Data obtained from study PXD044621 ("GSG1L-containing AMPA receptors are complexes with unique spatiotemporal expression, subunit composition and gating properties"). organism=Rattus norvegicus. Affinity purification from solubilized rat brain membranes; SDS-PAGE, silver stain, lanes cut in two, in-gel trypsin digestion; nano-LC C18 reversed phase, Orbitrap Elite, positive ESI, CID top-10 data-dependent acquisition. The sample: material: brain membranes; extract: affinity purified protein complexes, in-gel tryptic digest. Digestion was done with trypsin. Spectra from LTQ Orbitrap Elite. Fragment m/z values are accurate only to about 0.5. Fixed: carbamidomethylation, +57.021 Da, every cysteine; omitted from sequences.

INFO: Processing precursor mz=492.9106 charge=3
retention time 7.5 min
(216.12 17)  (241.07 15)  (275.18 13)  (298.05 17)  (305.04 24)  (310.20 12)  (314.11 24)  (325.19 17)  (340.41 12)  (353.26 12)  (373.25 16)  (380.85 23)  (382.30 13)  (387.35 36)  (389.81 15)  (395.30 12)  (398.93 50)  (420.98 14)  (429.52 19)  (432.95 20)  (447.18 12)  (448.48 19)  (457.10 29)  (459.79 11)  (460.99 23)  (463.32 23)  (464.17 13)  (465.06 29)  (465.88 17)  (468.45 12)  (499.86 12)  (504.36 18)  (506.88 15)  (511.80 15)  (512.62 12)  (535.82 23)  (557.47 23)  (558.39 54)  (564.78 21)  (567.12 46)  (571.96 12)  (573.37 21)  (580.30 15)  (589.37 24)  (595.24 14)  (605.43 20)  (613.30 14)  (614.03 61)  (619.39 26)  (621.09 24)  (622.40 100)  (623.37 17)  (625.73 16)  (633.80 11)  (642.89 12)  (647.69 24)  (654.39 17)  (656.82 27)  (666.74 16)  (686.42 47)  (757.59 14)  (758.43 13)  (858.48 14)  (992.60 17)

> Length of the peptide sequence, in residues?
The peptide has 14 residues.

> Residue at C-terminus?
Lysine, symbol K.

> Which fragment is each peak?
622.40: y(12)-H2O^2, 686.42: y(7), 567.12: y(11)^2, 387.35: b(7)-H2O^2, 619.39: b(5), 460.99: b(8)^2, 557.47: y(6), 573.37: b(11)^2, 216.12: b(2), 757.59: y(8), 858.48: y(9), 275.18: y(2), 310.20: b(5)^2

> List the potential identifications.
SKEHHTAEAPGGQK (0.95)